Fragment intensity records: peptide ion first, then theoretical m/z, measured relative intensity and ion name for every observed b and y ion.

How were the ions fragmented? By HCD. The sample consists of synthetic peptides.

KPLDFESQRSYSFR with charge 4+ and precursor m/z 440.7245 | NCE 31
515.757(100) = y8^2,454.266(26) = b4,580.278(23) = y9^2
601.334(23) = b5,472.241(13) = y7^2,409.219(10) = y3
175.119(9) = y1,572.283(9) = y4,226.155(7) = b2
339.239(7) = b3,659.315(5) = y5,408.212(4) = y6^2
473.237(4) = b8^2,322.187(3) = y2,653.812(3) = y10^2
730.377(2) = b6,594.804(1) = b10^2

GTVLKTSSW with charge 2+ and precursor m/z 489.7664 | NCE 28
721.388(100) = y6,608.304(67) = y5,820.456(45) = y7
205.097(38) = y1,159.076(22) = b2,292.129(16) = y2
410.732(16) = y7^2,774.436(15) = b8,258.145(10) = b3
371.229(7) = b4,480.209(5) = y4,687.404(5) = b7
600.372(3) = b6,361.198(2) = y6^2,461.256(1) = y8^2

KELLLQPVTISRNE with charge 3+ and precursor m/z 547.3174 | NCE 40
719.368(100) = y6,484.313(39) = b4,915.489(34) = y8
505.237(31) = y4,597.397(30) = b5,725.456(27) = b6
618.321(23) = y5,371.229(14) = b3,818.437(13) = y7
258.145(9) = b2,262.103(4) = y2,418.204(3) = y3
148.060(2) = y1,299.202(2) = b5^2,363.231(2) = b6^2
411.758(1) = b7^2

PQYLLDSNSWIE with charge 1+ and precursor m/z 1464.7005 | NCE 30
389.182(100) = b3,226.119(75) = b2,502.266(68) = b4
730.377(46) = b6,615.350(37) = b5,1018.484(20) = b9
931.452(15) = b8,817.409(9) = b7,1204.563(7) = b10

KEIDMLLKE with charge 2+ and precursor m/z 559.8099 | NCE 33
276.155(100) = y2,843.464(86) = b7,730.380(83) = b6
990.518(41) = y8,861.475(38) = y7,389.239(28) = y3
371.229(24) = b3,617.296(24) = b5,748.391(21) = y6
148.060(17) = y1,258.145(17) = b2,486.256(17) = b4
633.364(17) = y5,502.324(10) = y4

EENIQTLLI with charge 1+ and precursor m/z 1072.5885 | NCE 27
373.135(100) = b3,828.410(76) = b7,486.219(74) = b4
715.326(67) = b6,941.494(36) = b8,614.278(32) = b5
587.376(19) = y5,259.092(14) = b2,245.186(10) = y2

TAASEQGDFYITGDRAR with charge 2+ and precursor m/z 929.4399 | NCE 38
549.788(100) = y9^2,173.092(91) = b2,402.257(61) = y3
246.156(38) = y2,175.119(37) = y1,244.129(32) = b3
699.842(17) = y12^2,1098.569(16) = y9,807.879(15) = y14^2
843.398(12) = y15^2,760.311(10) = b8,675.353(6) = y6
878.916(6) = y16^2,331.161(5) = b4,476.254(5) = y8^2
635.812(5) = y11^2,460.204(4) = b5,788.437(4) = y7

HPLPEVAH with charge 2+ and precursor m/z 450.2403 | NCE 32
156.077(100) = y1,552.278(75) = y5,235.119(46) = b2
227.114(25) = y2,762.414(25) = y7,348.203(14) = b3
744.404(12) = b7,276.642(10) = y5^2,665.362(9) = y6
574.298(7) = b5,381.711(6) = y7^2,673.367(6) = b6
455.225(3) = y4

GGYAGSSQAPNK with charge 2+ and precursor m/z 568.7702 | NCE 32
788.390(100) = y8,358.208(66) = y3,278.114(62) = b3
859.427(49) = y9,731.368(21) = y7,429.246(19) = y4
644.336(18) = y6,349.151(11) = b4,261.156(5) = y2
557.304(5) = y5,147.113(3) = y1,406.172(3) = b5
511.749(2) = y10^2,779.332(2) = b9,493.204(1) = b6
1022.490(1) = y10

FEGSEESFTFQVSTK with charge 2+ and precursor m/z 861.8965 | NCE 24
1044.536(100) = y9,1446.675(98) = y13,1173.579(70) = y10
277.118(67) = b2,335.193(67) = y3,810.436(61) = y7
957.504(56) = y8,1302.621(41) = y11,709.388(38) = y6
434.261(30) = y4,562.320(29) = y5,334.140(25) = b3
1389.653(23) = y12,679.257(17) = b6,723.841(17) = y13^2
421.172(16) = b4,550.214(16) = b5,788.362(15) = y14^2
1388.600(13) = b12,248.160(12) = y2,766.289(12) = b7
913.357(9) = b8,1014.405(7) = b9,1289.532(7) = b11
147.113(6) = y1,1161.474(5) = b10,695.330(3) = y12^2
1575.717(3) = y14,651.814(2) = y11^2,1475.633(2) = b13
1576.680(2) = b14

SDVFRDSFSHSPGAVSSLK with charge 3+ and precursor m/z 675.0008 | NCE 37
758.441(100) = y8,1041.464(82) = b9,147.113(54) = y1
633.281(35) = b11^2,434.261(34) = y4,661.388(28) = y7
845.473(28) = y9,954.432(27) = b8,710.318(22) = b13^2
379.724(18) = y8^2,589.765(17) = b10^2,745.837(16) = b14^2
260.197(14) = y2,347.229(14) = y3,720.331(14) = b6
807.363(14) = b7,1265.555(13) = b11,203.066(12) = b2
795.371(11) = b15^2,533.329(10) = y5,1178.522(10) = b10
604.366(9) = y6,302.135(8) = b3,605.304(8) = b5
838.887(5) = b16^2,423.240(3) = y9^2,491.769(3) = y10^2
521.235(3) = b9^2,982.532(2) = y10